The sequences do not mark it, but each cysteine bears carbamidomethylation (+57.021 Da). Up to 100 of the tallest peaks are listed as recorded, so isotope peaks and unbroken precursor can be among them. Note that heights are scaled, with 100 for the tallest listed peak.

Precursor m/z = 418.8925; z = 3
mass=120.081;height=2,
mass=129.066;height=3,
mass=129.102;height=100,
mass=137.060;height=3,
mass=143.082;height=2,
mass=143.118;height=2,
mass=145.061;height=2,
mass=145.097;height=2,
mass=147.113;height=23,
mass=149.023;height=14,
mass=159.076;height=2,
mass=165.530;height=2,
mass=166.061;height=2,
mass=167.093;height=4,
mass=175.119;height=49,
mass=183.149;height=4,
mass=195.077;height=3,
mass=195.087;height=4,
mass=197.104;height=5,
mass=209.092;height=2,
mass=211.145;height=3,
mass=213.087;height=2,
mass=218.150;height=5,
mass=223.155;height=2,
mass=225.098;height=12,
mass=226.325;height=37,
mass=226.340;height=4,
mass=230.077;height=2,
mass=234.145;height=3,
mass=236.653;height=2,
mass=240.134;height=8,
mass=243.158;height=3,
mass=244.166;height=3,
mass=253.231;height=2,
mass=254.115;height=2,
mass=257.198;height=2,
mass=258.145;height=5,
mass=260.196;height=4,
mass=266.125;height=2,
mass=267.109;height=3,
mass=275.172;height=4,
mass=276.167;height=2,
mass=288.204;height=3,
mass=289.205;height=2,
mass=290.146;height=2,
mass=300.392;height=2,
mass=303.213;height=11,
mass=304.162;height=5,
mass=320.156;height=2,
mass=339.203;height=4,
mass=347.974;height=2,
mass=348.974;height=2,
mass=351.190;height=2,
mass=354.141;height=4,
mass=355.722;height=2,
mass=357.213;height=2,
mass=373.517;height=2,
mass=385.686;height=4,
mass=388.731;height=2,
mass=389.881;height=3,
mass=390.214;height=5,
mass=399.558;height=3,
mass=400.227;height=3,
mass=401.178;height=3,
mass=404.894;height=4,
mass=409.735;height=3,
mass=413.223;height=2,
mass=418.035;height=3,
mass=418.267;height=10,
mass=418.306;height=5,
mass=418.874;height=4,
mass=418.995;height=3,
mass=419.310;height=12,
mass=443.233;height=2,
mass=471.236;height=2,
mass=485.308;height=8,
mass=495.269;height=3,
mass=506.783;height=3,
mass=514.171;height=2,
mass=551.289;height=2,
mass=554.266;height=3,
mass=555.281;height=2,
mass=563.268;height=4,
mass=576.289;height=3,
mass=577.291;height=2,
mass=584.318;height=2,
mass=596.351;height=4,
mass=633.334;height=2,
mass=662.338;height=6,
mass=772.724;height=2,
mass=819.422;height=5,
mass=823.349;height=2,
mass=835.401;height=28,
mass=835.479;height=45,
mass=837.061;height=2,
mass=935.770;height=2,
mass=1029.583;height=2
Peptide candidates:
1. SHECKKPLQK	90%
Modifications: only the fixed ones; Calculated mass: 1253.6550 Da; Precursor mass error: +0.5 ppm; Share of listed intensity explained: 30%; Backbone bonds with an ion: 7 of 9; Neutral mass: 1253.656 Da
Fragment matches: 147.113 [y1], 275.172 [y2], 485.308 [y4], 243.158 [y4++], 584.318 [y9++], 389.881 [y9+++], 225.098 [b2], 354.141 [b3], 514.171 [b4], 385.686 [b6++], 129.102 [y1-H2O], 258.145 [y2-NH3], 506.783 [y8-H2O++], 197.104 [a2]

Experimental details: The sample is from Rattus norvegicus. Sample conditions: strain: Brown Norway; material: visual cortex. Proteolysis was carried out with trypsin. The peptides were measured on Orbitrap Exploris 480.